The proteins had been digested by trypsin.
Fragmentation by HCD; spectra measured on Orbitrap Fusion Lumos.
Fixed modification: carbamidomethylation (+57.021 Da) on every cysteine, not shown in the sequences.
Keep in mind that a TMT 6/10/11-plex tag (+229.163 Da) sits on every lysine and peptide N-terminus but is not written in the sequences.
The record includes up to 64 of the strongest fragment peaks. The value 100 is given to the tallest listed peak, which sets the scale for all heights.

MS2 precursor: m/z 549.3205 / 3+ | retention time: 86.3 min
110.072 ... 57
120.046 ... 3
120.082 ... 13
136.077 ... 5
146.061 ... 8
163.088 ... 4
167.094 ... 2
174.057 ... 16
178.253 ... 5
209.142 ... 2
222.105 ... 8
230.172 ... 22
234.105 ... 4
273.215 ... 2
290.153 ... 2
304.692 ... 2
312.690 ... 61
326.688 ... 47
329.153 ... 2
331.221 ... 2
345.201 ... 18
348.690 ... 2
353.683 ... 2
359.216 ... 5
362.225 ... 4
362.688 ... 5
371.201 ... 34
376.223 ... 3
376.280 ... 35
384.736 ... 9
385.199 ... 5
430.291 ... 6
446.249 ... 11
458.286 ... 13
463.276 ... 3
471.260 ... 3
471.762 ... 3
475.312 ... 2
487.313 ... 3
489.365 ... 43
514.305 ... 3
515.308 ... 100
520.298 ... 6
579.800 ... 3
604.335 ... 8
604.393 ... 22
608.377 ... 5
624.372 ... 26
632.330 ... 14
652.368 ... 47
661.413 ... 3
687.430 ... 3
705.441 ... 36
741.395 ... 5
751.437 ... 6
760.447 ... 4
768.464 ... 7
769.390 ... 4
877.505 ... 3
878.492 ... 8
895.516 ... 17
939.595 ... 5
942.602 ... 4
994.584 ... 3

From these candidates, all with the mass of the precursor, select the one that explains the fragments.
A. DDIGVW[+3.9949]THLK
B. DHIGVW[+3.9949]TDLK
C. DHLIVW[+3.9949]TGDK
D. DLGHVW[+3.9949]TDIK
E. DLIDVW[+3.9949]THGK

D; DLGHVW[+3.9949]TDIK.

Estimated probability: 90%
Labelled peaks: 515.308 -> b3, 110.072 -> imm(H), 326.688 -> b4 2+, 652.368 -> b4, 489.365 -> y2, 705.441 -> y4, 376.280 -> y1, 624.372 -> a4, 230.172 -> intact tag, 604.393 -> y3, 345.201 -> b1, 895.516 -> y5, 458.286 -> b2, 878.492 -> y5-NH3, 430.291 -> a2, 751.437 -> b5, 471.762 -> b6 2+ isotope, 471.260 -> b6 2+, 376.223 -> b5 2+, 687.430 -> y4-H2O, 877.505 -> y5-H2O, 487.313 -> a3, 994.584 -> y6, 290.153 -> internal VW[+3.9949]